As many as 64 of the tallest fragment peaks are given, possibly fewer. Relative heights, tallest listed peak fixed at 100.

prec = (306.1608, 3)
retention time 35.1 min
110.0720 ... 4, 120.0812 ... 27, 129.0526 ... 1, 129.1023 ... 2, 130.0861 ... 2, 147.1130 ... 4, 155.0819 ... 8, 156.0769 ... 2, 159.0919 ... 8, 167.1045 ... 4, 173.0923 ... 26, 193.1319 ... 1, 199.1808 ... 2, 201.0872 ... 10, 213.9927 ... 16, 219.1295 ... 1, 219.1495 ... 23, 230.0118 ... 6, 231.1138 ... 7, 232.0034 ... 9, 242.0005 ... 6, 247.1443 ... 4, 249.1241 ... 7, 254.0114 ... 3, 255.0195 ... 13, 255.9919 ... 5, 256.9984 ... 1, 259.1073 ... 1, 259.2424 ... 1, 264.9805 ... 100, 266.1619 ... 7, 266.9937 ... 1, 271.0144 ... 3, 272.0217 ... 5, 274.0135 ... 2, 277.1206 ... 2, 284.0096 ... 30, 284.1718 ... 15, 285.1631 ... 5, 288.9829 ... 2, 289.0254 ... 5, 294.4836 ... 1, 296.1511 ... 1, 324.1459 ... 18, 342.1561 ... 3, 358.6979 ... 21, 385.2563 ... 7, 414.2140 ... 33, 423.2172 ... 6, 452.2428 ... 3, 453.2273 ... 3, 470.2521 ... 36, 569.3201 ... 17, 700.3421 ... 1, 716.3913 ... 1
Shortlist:
#1 AEFVWHK (confidence 99%)
Modified residues: none | Backbone bonds with an ion: 6 of 6 | Protein: Sorting nexin-4 (SNX4, O95219) | Protein's organism: Homo sapiens | Measured neutral mass: 915.461 Da | Order not fixed by the main ion series: none
Matched peaks: 110.0720 = immonium H; 120.0812 = immonium F; 129.1023 = y1-H2O+; 130.0861 = y1-NH3+; 147.1130 = y1+; 159.0919 = immonium W; 173.0923 = a2+; 201.0872 = b2+; 219.1495 = internal-FV-CO; 247.1443 = internal-FV; 249.1241 = internal-EF-CO; 259.1073 = internal-EF-H2O; 266.1619 = y2-H2O+; 277.1206 = internal-EF; 284.1718 = y2+; 285.1631 = y4++; 296.1511 = internal-WH-CO; 324.1459 = internal-WH; 358.6979 = y5++; 414.2140 = y6-H2O++; 423.2172 = y6++; 452.2428 = y3-H2O+; 453.2273 = y3-NH3+; 470.2521 = y3+; 569.3201 = y4+; 716.3913 = y5+

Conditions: The sample was sourced from Homo sapiens. Proteolysis: trypsin. The fragmentation method was HCD.